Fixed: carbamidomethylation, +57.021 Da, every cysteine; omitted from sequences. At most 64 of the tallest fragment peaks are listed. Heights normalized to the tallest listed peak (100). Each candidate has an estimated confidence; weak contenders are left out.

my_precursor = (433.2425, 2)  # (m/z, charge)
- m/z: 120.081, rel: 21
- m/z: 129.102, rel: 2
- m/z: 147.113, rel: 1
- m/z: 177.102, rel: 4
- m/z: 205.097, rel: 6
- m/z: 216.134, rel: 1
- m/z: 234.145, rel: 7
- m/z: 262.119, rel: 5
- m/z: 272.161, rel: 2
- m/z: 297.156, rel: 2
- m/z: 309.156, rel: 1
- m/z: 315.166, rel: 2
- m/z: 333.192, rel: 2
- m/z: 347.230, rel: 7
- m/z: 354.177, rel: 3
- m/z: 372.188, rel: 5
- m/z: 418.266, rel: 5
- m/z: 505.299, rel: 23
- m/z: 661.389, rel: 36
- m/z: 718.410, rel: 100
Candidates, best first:
- FGEGKLSK (0.98)
Modified residues: none | Molecular formula: C39H64N10O12 | Error: -0.1 ppm | Share of listed intensity explained: 83% | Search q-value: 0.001 | Protein's organism: Homo sapiens | Observed mass: 864.470 Da
Labelled peaks:
- m/z: 120.081, rel: 21, ion: imm. F
- m/z: 129.102, rel: 2, ion: y_1-H2O
- m/z: 147.113, rel: 1, ion: y_1
- m/z: 177.102, rel: 4, ion: a_2
- m/z: 205.097, rel: 6, ion: b_2
- m/z: 216.134, rel: 1, ion: y_2-H2O
- m/z: 234.145, rel: 7, ion: y_2
- m/z: 262.119, rel: 5, ion: none
- m/z: 272.161, rel: 2, ion: none
- m/z: 297.156, rel: 2, ion: int(EGK-H2O)
- m/z: 309.156, rel: 1, ion: none
- m/z: 315.166, rel: 2, ion: int(EGK)
- m/z: 333.192, rel: 2, ion: none
- m/z: 347.230, rel: 7, ion: y_3
- m/z: 354.177, rel: 3, ion: none
- m/z: 372.188, rel: 5, ion: int(GEGK)
- m/z: 418.266, rel: 5, ion: none
- m/z: 505.299, rel: 23, ion: none
- m/z: 661.389, rel: 36, ion: y_6
- m/z: 718.410, rel: 100, ion: y_7

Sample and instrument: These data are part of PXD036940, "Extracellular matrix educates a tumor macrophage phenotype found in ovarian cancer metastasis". This one is from Homo sapiens. Cleaved with trypsin. Data acquired on Q Exactive.